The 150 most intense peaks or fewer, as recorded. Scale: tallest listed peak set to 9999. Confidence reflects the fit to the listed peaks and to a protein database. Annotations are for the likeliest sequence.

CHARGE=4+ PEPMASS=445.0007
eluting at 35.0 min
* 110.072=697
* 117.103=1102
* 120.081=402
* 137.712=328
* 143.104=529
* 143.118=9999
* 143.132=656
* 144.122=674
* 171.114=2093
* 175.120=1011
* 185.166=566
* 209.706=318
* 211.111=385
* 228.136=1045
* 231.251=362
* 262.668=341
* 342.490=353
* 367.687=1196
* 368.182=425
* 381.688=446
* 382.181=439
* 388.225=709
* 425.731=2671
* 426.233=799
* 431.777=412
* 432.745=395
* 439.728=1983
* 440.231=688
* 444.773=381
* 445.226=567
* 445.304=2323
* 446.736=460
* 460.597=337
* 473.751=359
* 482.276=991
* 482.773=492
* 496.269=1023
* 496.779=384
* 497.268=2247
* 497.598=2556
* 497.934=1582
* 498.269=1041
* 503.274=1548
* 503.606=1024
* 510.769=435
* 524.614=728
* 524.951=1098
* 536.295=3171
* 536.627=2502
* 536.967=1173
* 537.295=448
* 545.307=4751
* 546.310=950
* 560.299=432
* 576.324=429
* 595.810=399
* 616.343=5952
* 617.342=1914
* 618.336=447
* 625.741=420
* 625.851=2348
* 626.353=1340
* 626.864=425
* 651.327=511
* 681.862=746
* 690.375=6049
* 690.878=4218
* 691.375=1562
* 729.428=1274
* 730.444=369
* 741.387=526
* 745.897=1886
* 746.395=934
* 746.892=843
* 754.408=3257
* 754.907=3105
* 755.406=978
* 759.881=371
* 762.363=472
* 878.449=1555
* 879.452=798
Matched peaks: 110.072 is H immonium, 143.118 is a2, 144.122 is a2 iso1, 171.114 is b2, 175.120 is y1, 228.136 is VQ internal, 503.274 is y13+++, 503.606 is y13+++ iso1, 536.295 is y14+++, 536.627 is y14+++ iso1, 536.967 is y14+++ iso2, 545.307 is y5, 546.310 is y5 iso1, 576.324 is y10++, 616.343 is y6, 617.342 is y6 iso1, 625.851 is y11++, 626.353 is y11++ iso1, 681.862 is y12-NH3++, 690.375 is y12++, 690.878 is y12++ iso1, 691.375 is y12++ iso2, 729.428 is y7, 745.897 is y13-NH3++, 746.395 is y13-NH3++ iso1, 746.892 is y13-NH3++ iso2, 754.408 is y13++, 754.907 is y13++ iso1, 755.406 is y13++ iso2
Peptide candidates: {"GLVQEVREHLAGALER": 0.99}
Modifications: none
Elemental formula: C76H129N25O24
Backbone bonds with an ion: 9 of 15
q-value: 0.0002
Protein: Arginine--tRNA ligase (argS, A0A1M6KBN1)
Residues: 3-18
Observed mass: 1775.974 Da

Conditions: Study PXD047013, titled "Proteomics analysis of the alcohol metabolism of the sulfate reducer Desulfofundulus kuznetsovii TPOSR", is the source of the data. Sample origin: Desulfofundulus sp. TPOSR. Sample details: strain: TPOSR (DSM 110707); genome: GCF_011393055.1; material: cells; treatment: lactate (20 mM) as electron donor; time: mid-exponential phase. The protease used was trypsin. Run on Orbitrap Exploris 480, fragmented with HCD.